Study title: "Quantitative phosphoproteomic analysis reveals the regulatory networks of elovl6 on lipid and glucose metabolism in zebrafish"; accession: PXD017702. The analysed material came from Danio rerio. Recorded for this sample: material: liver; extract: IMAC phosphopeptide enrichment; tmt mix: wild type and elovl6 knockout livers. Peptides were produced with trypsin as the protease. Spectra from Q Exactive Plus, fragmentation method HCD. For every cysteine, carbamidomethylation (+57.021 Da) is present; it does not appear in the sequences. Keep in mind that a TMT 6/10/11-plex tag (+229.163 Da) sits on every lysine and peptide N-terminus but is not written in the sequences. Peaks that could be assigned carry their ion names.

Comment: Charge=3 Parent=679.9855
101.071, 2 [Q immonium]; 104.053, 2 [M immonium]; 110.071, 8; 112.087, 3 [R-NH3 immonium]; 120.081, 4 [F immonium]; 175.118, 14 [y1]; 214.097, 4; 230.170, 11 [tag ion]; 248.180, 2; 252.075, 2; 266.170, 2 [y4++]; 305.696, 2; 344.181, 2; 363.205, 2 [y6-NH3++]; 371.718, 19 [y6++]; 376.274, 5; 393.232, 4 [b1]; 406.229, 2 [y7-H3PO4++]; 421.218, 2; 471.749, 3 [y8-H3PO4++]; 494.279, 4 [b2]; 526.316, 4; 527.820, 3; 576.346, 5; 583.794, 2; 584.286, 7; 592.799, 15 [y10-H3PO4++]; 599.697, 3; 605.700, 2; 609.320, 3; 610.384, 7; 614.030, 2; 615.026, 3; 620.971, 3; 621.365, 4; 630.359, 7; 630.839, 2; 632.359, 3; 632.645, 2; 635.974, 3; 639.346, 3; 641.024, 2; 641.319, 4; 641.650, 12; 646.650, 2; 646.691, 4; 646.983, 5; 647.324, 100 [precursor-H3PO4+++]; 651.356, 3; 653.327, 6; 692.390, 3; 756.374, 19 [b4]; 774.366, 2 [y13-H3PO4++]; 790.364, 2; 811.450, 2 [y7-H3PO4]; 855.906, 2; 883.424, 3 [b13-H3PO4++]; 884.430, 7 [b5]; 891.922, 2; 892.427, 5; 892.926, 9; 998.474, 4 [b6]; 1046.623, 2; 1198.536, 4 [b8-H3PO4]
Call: YTFDQNMS(+79.97)PNTVRR, 0.99
Chemical formula: C81[13C]4H134N24[15N]O29PS; Theoretical neutral mass: 2036.9342 Da; Mass error: +0.2 ppm; Share of listed intensity explained: 59%; Bonds covered: 8 of 13; Protein: Protein phosphatase 1, regulatory subunit 13-like (ppp1r13l, Q1L9A3); Protein's organism: Danio rerio; Measured neutral mass: 2036.935 Da